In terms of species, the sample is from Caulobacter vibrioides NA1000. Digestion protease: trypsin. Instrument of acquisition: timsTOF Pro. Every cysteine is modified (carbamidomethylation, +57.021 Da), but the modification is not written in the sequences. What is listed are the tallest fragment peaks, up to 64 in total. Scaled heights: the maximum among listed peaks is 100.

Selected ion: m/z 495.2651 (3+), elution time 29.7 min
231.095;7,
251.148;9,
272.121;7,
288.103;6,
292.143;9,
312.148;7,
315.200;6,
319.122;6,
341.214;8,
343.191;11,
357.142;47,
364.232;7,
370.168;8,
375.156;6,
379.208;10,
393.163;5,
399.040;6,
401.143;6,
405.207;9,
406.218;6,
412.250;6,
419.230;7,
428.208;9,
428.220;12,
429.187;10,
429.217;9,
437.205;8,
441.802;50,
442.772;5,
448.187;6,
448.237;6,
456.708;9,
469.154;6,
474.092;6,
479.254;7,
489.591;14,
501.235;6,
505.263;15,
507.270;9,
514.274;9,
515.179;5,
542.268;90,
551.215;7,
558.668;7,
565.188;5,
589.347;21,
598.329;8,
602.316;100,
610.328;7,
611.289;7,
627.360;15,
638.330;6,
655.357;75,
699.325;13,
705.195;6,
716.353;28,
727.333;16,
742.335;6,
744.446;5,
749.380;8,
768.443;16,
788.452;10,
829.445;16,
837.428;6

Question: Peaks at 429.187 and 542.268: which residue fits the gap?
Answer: Gap 113.081: leucine or isoleucine (L/I), residue mass 113.084.

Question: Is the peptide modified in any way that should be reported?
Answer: The answer is no.

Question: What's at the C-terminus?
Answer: Lysine, K.

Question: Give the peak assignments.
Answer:
343.191,y3-18
357.142,int PGSD
406.218,y8-18^2
429.187,b3
448.237,y4
489.591,precursor-17^3
505.263,y5
542.268,b4
602.316,y6
611.289,b11-17^2
627.360,a5
638.330,b5-17
655.357,b5
699.325,y7-17
716.353,y7
768.443,b6
829.445,y8

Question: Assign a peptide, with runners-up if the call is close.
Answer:
1. HQYLIINPGSDVK (high, 99%)

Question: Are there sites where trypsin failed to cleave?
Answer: No missed sites.

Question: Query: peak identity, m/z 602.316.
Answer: m/z 602.316 corresponds to y6, i.e. the last 6 residues (PGSDVK), charge 1+.

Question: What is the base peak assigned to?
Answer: The signal at m/z 602.316 corresponds to y6, namely the last 6 residues (PGSDVK), charge 1+.

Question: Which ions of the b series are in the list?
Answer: b3, b4, b5 and b6.